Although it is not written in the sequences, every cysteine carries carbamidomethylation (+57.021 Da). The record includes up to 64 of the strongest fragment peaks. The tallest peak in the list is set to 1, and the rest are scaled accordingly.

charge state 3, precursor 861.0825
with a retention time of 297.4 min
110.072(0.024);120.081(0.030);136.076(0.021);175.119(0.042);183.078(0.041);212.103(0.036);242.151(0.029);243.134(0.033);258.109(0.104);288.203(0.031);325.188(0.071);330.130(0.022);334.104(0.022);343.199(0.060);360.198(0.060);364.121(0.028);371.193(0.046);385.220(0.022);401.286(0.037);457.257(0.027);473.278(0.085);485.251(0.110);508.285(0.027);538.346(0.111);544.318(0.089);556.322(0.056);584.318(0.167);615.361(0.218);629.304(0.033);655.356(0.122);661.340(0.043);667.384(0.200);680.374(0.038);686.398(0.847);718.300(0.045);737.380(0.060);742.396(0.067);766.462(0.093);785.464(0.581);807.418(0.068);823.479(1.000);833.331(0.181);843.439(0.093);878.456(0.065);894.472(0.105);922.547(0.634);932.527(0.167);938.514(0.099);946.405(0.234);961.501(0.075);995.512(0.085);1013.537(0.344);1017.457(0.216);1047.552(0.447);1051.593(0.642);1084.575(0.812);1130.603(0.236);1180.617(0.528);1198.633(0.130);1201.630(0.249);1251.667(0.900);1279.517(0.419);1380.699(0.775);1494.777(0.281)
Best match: EAGIPFDKDDDLAM(ox)DFVAAAANLR
Match confidence: 90%
Competing matches: none found
PTMs: oxidation on M14 | Monoisotopic mass: 2580.2166 Da | Explained intensity: 27% | Bond coverage: 11 of 23 | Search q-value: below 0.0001 | Species: Toxoplasma gondii | Residues whose order the peaks leave open: E1-G3, P5-M14, A21-N22
Labelled peaks: {"686.398": "y7", "785.464": "y8", "1047.552": "y10", "1201.630": "y12-CH4SO", "1130.603": "y11-CH4SO", "615.361": "y6", "932.527": "y9", "258.109": "b3", "544.318": "y5", "473.278": "y4", "343.199": "a4", "371.193": "b4", "718.300": "PFDKDD internal", "175.119": "y1", "183.078": "b2-H2O", "288.203": "y2", "120.081": "imm(F)", "242.151": "AGI internal", "385.220": "y3-NH3", "334.104": "AM(ox)D internal"}
Probably mixed in: TFVHVASTIGALEAEEVGVEHLLR, 3+, precursor 859.80. Ions: y3 401.286, b4 485.251, y4 538.346, b5 584.318, b6 655.356, y5 667.384, y6 766.462, y7 823.479, b8 843.439, y8 922.547, b10 1013.537, y9 1051.593, b11 1084.575, y11 1251.667

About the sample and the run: Species in the dataset: Homo sapiens and Toxoplasma gondii RH. Recorded for this sample: strain: RH AP2XII-1 mAID / AP2XI-2 mAID; material: infected human foreskin fibroblast cells; genotype: AP2XII-1 and AP2XI-2 conditional double knockdown (auxin-inducible degron); treatment: indole-3-acetic acid (AP2 depletion); time: 48 h; medium: DMEM with 10% fetal bovine serum. The digestion used trypsin. Analysis was carried out on Q Exactive HF.